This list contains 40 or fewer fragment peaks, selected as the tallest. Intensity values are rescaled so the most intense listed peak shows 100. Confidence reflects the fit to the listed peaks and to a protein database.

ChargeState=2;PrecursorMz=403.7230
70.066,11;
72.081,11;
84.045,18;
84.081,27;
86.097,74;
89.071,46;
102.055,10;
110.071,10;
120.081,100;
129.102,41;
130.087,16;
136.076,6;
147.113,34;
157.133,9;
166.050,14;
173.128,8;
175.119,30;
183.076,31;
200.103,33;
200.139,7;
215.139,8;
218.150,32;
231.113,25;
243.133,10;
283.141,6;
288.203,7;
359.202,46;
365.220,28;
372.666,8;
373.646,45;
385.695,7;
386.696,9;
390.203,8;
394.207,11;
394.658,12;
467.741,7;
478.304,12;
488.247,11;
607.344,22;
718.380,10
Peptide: AQEIFAK
ID confidence: 99%
Mods: none
Theoretical neutral mass: 805.4334 Da
Matched intensity: 66%
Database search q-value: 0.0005
Protein: Voltage-dependent calcium channel subunit alpha-2/delta-1 (Cacna2d1, O08532)
Protein positions: 369-375
Organism: Mus musculus
Order not shown by the fragments: A1-Q2
Annotated peaks: {"imm(E-18)": 84.045, "imm(K-17)": 84.081, "imm(L/I)": 86.097, "imm(E)": 102.055, "imm(F)": 120.081, "y1-18": 129.102, "y1-17": 130.087, "y1": 147.113, "b2-17": 183.076, "b2": 200.103, "y2-18": 200.139, "internal EI-28": 215.139, "y2": 218.150, "internal EI": 243.133, "y6-18^2+": 359.202, "y3": 365.220, "internal EIF": 390.203, "y4": 478.304, "y5": 607.344, "y6-17": 718.380}

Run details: Sample source (organism): Mus musculus. Digested with trypsin. Spectra were recorded on Q Exactive HF using HCD fragmentation.